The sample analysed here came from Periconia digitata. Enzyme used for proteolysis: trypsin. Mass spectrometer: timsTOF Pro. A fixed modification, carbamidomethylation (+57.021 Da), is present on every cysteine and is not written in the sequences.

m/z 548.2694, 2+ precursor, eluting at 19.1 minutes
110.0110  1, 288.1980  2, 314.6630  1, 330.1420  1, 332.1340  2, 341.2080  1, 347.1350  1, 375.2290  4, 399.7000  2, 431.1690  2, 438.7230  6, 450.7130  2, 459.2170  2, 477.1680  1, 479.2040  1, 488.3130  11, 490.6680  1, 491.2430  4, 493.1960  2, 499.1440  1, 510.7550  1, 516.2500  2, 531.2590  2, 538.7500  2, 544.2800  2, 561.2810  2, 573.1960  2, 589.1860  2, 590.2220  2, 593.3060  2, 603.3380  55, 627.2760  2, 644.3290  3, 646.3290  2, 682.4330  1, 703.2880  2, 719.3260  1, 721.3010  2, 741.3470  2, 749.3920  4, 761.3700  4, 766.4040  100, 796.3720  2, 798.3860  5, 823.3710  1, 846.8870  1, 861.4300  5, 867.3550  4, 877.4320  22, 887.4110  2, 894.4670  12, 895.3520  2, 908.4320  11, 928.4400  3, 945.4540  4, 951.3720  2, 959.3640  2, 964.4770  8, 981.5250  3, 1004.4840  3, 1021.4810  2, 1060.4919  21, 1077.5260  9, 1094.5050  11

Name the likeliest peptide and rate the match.
GGSQYDLSIR [high]

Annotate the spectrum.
[(288.1980, "y2"), (375.2290, "y3"), (488.3130, "y4"), (603.3380, "y5"), (766.4040, "y6"), (894.4670, "y7"), (491.2430, "y8++"), (330.1420, "b4"), (493.1960, "b5"), (721.3010, "b7"), (749.3920, "y6-NH3"), (877.4320, "y7-NH3"), (438.7230, "y7-H2O++"), (964.4770, "y8-NH3"), (1021.4810, "y9-NH3"), (510.7550, "y9-H2O++"), (590.2220, "b6-H2O"), (703.2880, "b7-H2O"), (479.2040, "int(YDLS)")]

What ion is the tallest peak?
For m/z 766.4040, the assignment is y6: the last 6 residues (YDLSIR), charge 1+.

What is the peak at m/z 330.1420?
Peak m/z 330.1420 -> b4: the first 4 residues (GGSQ), charge 1+.